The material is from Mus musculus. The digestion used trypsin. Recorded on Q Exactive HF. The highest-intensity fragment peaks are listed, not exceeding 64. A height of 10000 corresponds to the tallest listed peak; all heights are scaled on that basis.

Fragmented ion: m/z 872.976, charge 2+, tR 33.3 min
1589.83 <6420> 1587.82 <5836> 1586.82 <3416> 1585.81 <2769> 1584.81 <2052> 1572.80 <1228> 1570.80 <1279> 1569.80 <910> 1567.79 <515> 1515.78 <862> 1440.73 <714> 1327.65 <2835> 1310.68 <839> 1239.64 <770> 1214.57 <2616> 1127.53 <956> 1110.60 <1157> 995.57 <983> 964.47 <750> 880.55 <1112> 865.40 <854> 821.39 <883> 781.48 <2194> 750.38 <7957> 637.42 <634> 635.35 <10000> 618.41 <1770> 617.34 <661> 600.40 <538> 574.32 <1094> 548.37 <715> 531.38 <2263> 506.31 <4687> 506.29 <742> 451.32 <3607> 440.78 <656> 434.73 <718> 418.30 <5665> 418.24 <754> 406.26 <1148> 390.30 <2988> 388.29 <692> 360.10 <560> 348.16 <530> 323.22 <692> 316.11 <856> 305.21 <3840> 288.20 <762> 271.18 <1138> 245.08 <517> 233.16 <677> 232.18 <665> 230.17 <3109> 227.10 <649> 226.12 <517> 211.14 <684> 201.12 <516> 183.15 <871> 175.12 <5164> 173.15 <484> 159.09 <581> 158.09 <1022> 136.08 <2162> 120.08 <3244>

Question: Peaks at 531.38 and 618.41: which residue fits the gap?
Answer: The gap comes to 87.03. The residue that fits is serine (S), residue mass 87.03.

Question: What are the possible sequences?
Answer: [TMTpro]-LLSYVDDEAFIR
Probability: 0.99

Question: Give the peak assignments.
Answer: y5+ 635.35, y6+ 750.38, b1+ 418.30, y1+ 175.12, y4+ 506.31, cleaved tag 305.21, imm(F) 120.08, a1+ 390.30, y11+ 1327.65, y10+ 1214.57, b2+ 531.38, b4+ 781.48, imm(Y) 136.08, b3+ 618.41, b7+ 1110.60, y2-NH3+ 271.18, b5+ 880.55, y1-NH3+ 158.09, b6+ 995.57, y9+ 1127.53, int. DEA 316.11, y7+ 865.40, b9+ 1310.68, b8+ 1239.64, y2+ 288.20, y3-NH3+ 418.24, y8+ 964.47, y5-H2O+ 617.34, int. DDE 360.10, b3-H2O+ 600.40, int. EAF 348.16, int. DE 245.08, int. LS 201.12

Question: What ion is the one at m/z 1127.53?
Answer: m/z 1127.53 is labelled y9+, which refers to the last 9 residues (YVDDEAFIR), charge 1+.

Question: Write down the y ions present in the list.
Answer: y1, y2, y4, y5, y6, y7, y8, y9, y10 and y11.

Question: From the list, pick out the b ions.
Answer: b1, b2, b3, b4, b5, b6, b7, b8 and b9.